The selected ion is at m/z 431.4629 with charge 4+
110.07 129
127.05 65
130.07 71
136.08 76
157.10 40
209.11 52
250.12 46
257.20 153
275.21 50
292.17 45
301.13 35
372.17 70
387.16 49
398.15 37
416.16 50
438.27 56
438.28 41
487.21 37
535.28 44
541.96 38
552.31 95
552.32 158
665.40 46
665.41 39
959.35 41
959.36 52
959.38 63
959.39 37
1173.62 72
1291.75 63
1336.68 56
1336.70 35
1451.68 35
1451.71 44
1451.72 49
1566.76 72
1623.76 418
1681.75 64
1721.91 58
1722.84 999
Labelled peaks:
mz,ion
275.21,y2+ +KK
438.27,y3+ +Y
552.32,y4+ +N
665.40,y5+ +I
1173.62,y9+
1336.68,y10+ +Y
1451.71,y11+ +D
1566.76,y12+ +D
1623.76,y13+ +G
157.10,b2+ +VG
387.16,b4+ +DD
257.20,y2-H2O+
535.28,y4-NH3+
1722.84,p+
372.17,internal YHA
416.16,internal DYH
136.08,Y immonium
Call: VGDDYHAWNINYKK
Match probability: 99%
Modified residues: none; Elemental formula: C79H111N21O23; Matched intensity: 67%; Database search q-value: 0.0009; Protein: Voltage-gated hydrogen channel 1 (HVCN1, Q96D96); Species: Homo sapiens; Observed mass: 1721.822 Da; Residues the ladder does not order: H6-N9

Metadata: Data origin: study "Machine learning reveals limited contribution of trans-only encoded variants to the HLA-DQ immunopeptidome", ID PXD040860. Sample: Homo sapiens. The sample: run type: fraction series; strain: IHW09100; material: HLA-homozygous B lymphoblastoid cells; medium: RPMI with 15% fetal bovine serum and sodium pyruvate; extract: HLA-DQ-bound peptides (SPVL3 antibody affinity eluate); fraction: RP-HPLC fraction 19. Note that the peptides were measured with no protease digestion. Acquisition was done on TripleTOF 5600.